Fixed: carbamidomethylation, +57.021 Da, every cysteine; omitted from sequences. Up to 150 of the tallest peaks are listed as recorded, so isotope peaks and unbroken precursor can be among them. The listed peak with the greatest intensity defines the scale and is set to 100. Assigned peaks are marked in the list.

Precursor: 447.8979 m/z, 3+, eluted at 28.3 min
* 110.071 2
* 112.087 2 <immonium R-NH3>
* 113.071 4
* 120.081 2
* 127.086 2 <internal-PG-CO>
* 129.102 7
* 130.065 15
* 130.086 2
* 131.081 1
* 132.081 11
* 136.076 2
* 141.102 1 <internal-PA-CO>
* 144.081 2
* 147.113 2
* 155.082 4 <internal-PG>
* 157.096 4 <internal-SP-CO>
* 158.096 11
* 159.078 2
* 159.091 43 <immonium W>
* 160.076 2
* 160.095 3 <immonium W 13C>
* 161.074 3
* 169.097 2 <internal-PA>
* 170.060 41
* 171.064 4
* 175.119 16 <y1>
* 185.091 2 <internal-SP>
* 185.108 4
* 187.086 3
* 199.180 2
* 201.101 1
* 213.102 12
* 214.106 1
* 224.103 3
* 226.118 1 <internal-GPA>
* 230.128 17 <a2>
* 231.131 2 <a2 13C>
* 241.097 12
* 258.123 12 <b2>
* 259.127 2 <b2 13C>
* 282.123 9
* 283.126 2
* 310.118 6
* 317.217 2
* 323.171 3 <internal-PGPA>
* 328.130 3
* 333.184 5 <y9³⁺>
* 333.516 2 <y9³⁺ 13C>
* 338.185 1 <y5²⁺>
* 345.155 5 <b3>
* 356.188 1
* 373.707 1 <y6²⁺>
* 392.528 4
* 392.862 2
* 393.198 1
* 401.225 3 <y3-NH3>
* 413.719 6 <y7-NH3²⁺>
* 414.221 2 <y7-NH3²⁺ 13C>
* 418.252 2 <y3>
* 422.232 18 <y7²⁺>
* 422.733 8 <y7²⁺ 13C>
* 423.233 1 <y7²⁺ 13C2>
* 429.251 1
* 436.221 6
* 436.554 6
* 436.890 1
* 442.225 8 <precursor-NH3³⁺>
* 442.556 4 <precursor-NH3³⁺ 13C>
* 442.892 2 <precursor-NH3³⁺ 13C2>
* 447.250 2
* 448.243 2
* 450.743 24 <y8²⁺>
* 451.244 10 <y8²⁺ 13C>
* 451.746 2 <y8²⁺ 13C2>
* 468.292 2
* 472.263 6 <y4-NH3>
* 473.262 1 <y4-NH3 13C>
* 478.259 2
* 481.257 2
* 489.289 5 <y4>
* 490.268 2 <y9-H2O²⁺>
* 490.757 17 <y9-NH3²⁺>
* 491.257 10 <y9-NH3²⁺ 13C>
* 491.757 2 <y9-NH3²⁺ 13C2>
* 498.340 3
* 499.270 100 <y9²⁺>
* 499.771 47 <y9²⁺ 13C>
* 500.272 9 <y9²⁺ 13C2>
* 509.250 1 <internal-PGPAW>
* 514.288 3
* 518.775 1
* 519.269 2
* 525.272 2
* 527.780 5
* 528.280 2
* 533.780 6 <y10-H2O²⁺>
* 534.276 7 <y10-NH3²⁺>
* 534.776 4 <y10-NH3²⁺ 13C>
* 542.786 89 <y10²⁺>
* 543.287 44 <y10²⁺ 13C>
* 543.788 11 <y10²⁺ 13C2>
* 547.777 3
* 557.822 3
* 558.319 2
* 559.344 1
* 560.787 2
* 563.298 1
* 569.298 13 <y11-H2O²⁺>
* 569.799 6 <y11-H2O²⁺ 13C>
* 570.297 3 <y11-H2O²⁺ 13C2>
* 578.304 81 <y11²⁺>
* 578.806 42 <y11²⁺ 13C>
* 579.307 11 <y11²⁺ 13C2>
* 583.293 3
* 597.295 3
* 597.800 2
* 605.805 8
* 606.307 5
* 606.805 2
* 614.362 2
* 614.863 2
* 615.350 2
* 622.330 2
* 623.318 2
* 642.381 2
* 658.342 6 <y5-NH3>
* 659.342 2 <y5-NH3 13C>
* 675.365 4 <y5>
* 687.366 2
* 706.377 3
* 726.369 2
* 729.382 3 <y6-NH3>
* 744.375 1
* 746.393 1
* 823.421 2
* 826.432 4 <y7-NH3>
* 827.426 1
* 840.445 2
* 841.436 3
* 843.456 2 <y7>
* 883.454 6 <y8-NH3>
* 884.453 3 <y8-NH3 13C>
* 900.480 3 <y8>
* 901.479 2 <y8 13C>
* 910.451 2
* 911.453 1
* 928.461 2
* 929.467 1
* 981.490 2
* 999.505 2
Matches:
#1 WASPGPAWASRR (0.99)
Modified residues: none
Matched intensity: 72%
Observed mass: 1340.672 Da

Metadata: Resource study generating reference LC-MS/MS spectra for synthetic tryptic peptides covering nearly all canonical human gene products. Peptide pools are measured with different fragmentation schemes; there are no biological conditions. Experimental condition: run type: standard. Fragmentation was done with HCD. Source: synthetic peptides.